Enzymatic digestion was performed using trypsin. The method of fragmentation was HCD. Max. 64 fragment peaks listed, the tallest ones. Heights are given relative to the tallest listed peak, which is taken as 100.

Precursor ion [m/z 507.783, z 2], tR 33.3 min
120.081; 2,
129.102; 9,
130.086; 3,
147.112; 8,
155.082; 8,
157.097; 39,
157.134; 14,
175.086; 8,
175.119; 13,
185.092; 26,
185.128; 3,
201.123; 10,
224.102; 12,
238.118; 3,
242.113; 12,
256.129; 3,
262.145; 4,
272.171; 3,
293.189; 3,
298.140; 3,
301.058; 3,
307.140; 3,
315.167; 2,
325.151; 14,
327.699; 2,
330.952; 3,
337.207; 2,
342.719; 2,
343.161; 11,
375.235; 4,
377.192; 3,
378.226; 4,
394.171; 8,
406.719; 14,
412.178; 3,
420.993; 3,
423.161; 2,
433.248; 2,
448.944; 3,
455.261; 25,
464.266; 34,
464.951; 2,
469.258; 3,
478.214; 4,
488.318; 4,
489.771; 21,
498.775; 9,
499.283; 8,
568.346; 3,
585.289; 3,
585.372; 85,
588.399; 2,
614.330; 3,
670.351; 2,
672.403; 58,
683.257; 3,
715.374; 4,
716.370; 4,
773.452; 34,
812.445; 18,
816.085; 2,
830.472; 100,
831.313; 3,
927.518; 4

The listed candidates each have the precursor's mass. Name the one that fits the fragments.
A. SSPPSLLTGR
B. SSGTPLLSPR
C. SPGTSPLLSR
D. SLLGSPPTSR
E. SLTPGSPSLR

C, that is, SPGTSPLLSR. Matches among the b and y ions: 3 for A, 6 for B, 13 for C, 4 for D and 5 for E.

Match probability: 99%
What each peak is:
- y1, 175.119
- y3, 375.235
- y4, 488.318
- y5, 585.372
- y5++, 293.189
- y6, 672.403
- y7, 773.452
- y8, 830.472
- y9, 927.518
- y9++, 464.266
- b2, 185.092
- b3, 242.113
- b4, 343.161
- y5-NH3, 568.346
- y6-H2O++, 327.699
- y7-H2O++, 378.226
- y9-H2O++, 455.261
- b3-H2O, 224.102
- b4-H2O, 325.151
- b5-H2O, 412.178
- a2, 157.097
- a4, 315.167
- precursor-H2O++, 498.775
- int PG, 155.082
- int LS, 201.123
- int PGT-H2O, 238.118
- int PGT, 256.129